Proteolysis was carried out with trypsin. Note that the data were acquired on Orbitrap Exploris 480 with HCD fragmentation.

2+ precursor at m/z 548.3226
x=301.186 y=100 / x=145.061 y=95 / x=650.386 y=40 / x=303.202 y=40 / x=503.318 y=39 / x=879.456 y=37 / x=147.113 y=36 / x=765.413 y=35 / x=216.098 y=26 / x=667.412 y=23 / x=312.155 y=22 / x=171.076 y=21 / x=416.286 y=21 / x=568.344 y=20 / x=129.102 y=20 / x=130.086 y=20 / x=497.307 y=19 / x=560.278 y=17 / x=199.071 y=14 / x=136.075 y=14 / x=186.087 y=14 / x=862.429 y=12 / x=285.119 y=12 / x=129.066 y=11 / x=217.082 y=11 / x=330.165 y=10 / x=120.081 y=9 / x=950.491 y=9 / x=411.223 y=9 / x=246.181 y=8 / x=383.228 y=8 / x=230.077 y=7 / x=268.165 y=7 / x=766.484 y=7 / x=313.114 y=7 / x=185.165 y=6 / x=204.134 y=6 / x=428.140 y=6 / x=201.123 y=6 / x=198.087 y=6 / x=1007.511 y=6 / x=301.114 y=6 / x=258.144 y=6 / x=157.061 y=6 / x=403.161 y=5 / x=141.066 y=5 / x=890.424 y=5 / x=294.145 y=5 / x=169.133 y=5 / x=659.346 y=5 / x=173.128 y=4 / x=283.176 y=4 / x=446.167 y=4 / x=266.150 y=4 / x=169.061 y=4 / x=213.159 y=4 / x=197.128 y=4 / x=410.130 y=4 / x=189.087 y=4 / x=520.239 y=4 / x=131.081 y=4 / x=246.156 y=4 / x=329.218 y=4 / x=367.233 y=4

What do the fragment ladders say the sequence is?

In neutral form, the 2+ precursor at m/z 548.3226 has a mass of 1094.631 Da.

Take water plus a proton (19.018) as the start and read the y series from the C-terminus:
y1 147.113: +128.095 = K
y2 204.134: +57.021 = G
y3 301.186: +97.052 = P
y5 497.307: +196.121 = a gap that may be P + V (this step gives no order)
y6 568.344: +71.037 = A
y7 667.412: +99.068 = V
y8 766.484: +99.072 = V
Gap from the last y ion to MH+: 329.15 = a stretch of undetermined residues

b fragments, read from the N-terminus, starting with one proton (1.007):
b2 217.082: +216.075 = a gap that may be D + T, or E + S (this step gives no order)
b3 330.165: +113.083 = L/I

Reading, N- to C-terminus: [216.075]LVVA[196.121]PGK (unresolved stretches are given as masses). Leu and Ile weigh the same, so both are written L.

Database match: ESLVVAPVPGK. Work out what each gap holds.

216.075 Da is ES, whose residues add up to 216.075.
196.121 Da is PV, whose residues add up to 196.121.
The whole peptide comes to 1094.634 Da, against 1094.631 measured.

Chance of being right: 0.99
Labelled peaks:
129.10  y1-H2O
130.09  y1-NH3
147.11  y1
189.09  a2
199.07  b2-H2O
204.13  y2
217.08  b2
268.17  internal-VAP
283.18  y3-H2O
301.19  y3
312.16  b3-H2O
330.17  b3
367.23  internal-VVAP
383.23  y4-NH3
411.22  b4-H2O
497.31  y5
568.34  y6
650.39  y7-NH3
667.41  y7
766.48  y8
Another precursor seems to contribute: SGANDFSLGVK/2 at m/z 547.78, with b2 145.06, b3 216.10, y2 246.18, y3 303.20, y4 416.29, y5 503.32, y7 765.41, y8 879.46, y9 950.49, y10 1007.51